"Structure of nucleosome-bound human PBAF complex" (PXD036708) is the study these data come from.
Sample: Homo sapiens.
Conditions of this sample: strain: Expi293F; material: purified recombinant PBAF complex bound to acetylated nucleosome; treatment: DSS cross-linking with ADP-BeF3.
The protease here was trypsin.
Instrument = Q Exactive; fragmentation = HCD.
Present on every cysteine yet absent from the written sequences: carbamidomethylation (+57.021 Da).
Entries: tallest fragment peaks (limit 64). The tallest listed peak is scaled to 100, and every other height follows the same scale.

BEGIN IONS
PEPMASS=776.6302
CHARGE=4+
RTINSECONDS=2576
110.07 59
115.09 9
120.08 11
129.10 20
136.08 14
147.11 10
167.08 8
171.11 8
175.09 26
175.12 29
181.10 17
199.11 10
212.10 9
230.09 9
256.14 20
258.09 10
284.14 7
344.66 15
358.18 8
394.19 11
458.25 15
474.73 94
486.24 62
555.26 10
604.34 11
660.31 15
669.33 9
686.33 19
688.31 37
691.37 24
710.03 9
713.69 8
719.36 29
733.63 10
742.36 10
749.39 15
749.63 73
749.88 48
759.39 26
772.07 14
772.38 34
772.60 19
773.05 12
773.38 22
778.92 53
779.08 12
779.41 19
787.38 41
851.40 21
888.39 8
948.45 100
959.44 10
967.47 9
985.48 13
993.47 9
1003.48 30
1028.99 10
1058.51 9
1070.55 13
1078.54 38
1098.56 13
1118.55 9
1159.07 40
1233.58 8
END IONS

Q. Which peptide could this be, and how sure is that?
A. RNSQW[Oxidation]VPTLPNSSHHLDAVPCSTTINR
Certainty: 90%

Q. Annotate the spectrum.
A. 175.12 is y1; 604.34 is y5; 691.37 is y6; 851.40 is y7; 948.45 is y8; 474.73 is y8²⁺; 1118.55 is y10; 1233.58 is y11; 1003.48 is y18²⁺; 669.33 is y18³⁺; 1159.07 is y21²⁺; 773.05 is y21³⁺; 358.18 is b3; 486.24 is b4; 688.31 is b5; 344.66 is b5²⁺; 787.38 is b6; 394.19 is b6²⁺; 985.48 is b8; 1098.56 is b9; 742.36 is b13²⁺; 993.47 is b17²⁺; 1028.99 is b18²⁺; 686.33 is b18³⁺; 1078.54 is b19²⁺; 719.36 is b19³⁺; 967.47 is b8-H2O; 458.25 is a4; 759.39 is a6; 772.38 is precursor-NH3⁴⁺; 171.11 is int(AV); 181.10 is int(PT-H2O); 199.11 is int(PT); 212.10 is int(PN); 230.09 is int(PC-CO); 258.09 is int(PC); 110.07 is imm(H)

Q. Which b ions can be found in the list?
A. b3, b4, b5, b6, b8, b9, b13, b17, b18 and b19.